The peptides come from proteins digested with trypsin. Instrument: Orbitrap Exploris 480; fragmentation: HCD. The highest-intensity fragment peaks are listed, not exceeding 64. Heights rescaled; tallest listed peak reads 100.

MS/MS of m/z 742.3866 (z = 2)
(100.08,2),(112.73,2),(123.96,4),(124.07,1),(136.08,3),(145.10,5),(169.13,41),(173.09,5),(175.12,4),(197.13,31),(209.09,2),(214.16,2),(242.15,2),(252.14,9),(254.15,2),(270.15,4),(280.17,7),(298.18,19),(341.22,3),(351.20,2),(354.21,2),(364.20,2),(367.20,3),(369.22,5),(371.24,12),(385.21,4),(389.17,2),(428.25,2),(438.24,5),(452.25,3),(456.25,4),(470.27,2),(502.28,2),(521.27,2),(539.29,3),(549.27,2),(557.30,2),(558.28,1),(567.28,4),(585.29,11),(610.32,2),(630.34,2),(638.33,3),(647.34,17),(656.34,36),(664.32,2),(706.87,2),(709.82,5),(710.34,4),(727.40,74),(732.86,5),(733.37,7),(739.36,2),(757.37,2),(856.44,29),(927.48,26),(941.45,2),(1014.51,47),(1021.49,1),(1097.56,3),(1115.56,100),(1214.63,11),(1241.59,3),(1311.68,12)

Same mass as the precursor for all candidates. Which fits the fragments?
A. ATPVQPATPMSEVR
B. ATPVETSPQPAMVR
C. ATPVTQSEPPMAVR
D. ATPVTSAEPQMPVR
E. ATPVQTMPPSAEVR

Candidate D, ATPVTSAEPQMPVR. The counts of b and y ions that match are 10 for A, 10 for B, 12 for C, 20 for D and 10 for E.

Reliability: 0.99
Peaks accounted for:
175.12	y1
371.24	y3
502.28	y4
630.34	y5
727.40	y6
856.44	y7
927.48	y8
1014.51	y9
1115.56	y10
558.28	y10^2
1214.63	y11
1311.68	y12
656.34	y12^2
706.87	y13^2
173.09	b2
270.15	b3
369.22	b4
470.27	b5
557.30	b6
757.37	b8
354.21	y3-NH3
1097.56	y10-H2O
647.34	y12-H2O^2
252.14	b3-H2O
351.20	b4-H2O
452.25	b5-H2O
539.29	b6-H2O
610.32	b7-H2O
739.36	b8-H2O
145.10	a2
242.15	a3
341.22	a4
169.13	int PV-CO
197.13	int PV
280.17	int TPV-H2O
298.18	int TPV
385.21	int PVTS
389.17	int TSAE
456.25	int PVTSA
585.29	int PVTSAE